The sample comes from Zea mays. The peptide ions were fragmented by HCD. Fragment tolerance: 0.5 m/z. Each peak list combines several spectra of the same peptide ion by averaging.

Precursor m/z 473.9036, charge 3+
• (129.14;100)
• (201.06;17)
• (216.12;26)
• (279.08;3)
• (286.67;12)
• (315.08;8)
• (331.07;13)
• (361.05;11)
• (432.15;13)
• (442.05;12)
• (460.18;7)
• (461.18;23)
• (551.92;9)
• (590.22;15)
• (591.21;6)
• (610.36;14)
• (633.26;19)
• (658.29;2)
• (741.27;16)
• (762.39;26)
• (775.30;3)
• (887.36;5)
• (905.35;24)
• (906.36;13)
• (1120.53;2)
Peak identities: 461.18 y4; 590.22 y5 +E; 331.07 y6²⁺ +A; 905.35 y8 +DE; 1120.53 y10 +SK; 610.36 y11²⁺ +V; 201.06 b2 +EA; 129.14 y1-H2O; 887.36 y8-H2O; 551.92 y10-H2O²⁺; 741.27 b7-H2O; 591.21 y5 isotope; 906.36 y8 isotope
Candidate sequences:
* EAVSKDEAEDAKK (confidence 99%)
Elemental formula: C58H98N16O25; Monoisotopic mass: 1418.6889 Da; Cleavages seen: 6 of 12; Order not shown by the fragments: E1-A2, S4-K5, D6-E7, D10-K13